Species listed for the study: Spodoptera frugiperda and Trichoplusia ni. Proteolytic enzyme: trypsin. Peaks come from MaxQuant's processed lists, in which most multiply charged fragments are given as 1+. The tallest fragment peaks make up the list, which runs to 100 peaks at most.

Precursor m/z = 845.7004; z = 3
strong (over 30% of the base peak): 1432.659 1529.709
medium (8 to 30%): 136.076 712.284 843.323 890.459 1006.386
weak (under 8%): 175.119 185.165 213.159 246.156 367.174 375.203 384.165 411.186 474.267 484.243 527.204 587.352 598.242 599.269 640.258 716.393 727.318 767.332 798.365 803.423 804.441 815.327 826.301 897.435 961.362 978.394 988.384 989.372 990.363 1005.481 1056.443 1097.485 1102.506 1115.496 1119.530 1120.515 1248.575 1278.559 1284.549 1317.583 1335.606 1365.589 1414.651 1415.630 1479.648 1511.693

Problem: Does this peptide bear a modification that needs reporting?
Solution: Yes, the following: carbamidomethylation on C5.

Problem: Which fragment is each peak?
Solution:
- 175.12: y1 +R
- 246.16: y2 +A
- 375.20: y3 +E
- 474.27: y4 +V
- 587.35: y5 +L
- 716.39: y6 +E
- 803.42: y7 +S
- 890.46: y8 +S
- 1005.48: y9 +D
- 1119.53: y10 +N
- 1248.58: y11 +E
- 1335.61: y12 +S
- 1432.66: y13 +P
- 1529.71: y14 +P
- 367.17: b4
- 527.20: b5 +C(cam)
- 598.24: b6 +A
- 712.28: b7 +N
- 843.32: b8 +M
- 1006.39: b9 +Y
- 1102.51: y10-NH3
- 1317.58: y12-H2O
- 1414.65: y13-H2O
- 1415.63: y13-NH3
- 1511.69: y14-H2O
- 826.30: b8-NH3
- 988.38: b9-H2O
- 989.37: b9-NH3
- 815.33: a8
- 978.39: a9
- 185.17: internal LV-CO
- 213.16: internal LV
- 411.19: internal PPSE
- 640.26: internal PPSEND
- 136.08: imm(Y)

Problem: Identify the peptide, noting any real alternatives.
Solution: GTAHC(cam)ANMYPPSENDSSELVEAR 99%

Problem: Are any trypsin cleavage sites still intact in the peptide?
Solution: Missed sites: 0.